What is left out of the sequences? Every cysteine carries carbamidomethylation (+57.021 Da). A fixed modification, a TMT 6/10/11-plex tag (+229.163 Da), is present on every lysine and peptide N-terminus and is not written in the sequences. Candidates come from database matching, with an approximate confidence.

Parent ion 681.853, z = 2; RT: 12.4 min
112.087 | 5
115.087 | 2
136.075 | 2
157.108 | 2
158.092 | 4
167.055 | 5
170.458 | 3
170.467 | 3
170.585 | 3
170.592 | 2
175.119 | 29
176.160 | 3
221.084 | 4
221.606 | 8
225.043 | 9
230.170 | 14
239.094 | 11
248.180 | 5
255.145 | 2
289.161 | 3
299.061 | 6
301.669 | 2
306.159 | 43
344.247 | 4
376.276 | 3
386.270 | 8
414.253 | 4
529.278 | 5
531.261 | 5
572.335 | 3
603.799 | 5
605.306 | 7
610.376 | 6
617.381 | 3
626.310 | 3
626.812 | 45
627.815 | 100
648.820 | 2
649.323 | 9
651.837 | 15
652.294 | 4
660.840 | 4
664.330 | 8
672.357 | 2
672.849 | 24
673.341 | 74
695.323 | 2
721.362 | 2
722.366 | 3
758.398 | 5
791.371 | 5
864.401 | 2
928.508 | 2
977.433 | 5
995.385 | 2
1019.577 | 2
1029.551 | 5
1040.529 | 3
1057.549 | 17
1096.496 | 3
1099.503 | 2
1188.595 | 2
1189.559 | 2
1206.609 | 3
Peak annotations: {"175.119": "y1 +R", "306.159": "y2 +M", "605.306": "y5 +GLE", "791.371": "y7 +GE", "977.433": "y9 +GE", "386.270": "b1 +R", "572.335": "b3 +GE", "758.398": "b5 +GE", "928.508": "b7 +GL", "1057.549": "b8 +E", "529.278": "b8 2+", "1188.595": "b9 +M", "157.108": "y1-H2O", "158.092": "y1-NH3", "531.261": "y4-NH3", "1040.529": "b8-NH3", "1029.551": "a8", "672.849": "precursor-H2O 2+", "673.341": "precursor-NH3 2+", "112.087": "imm R-NH3", "230.170": "whole tag"}
Proposed peptide: RGEGEGLEMR
ID confidence: high, 99%
Competing matches: none close
Monoisotopic mass: 1361.6924 Da
Cleavages seen: 6 of 9

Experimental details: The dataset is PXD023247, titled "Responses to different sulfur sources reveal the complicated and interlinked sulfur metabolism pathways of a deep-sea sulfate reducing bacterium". Species: Oceanidesulfovibrio marinus. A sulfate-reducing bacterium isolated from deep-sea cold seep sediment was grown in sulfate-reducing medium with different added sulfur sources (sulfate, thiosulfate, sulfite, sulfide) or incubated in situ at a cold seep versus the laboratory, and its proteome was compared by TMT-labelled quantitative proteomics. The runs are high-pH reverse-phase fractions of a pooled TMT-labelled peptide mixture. Sample details: run type: fraction series; strain: CS1; material: cells. The peptides come from proteins digested with trypsin. Acquisition: HCD on Q Exactive Plus.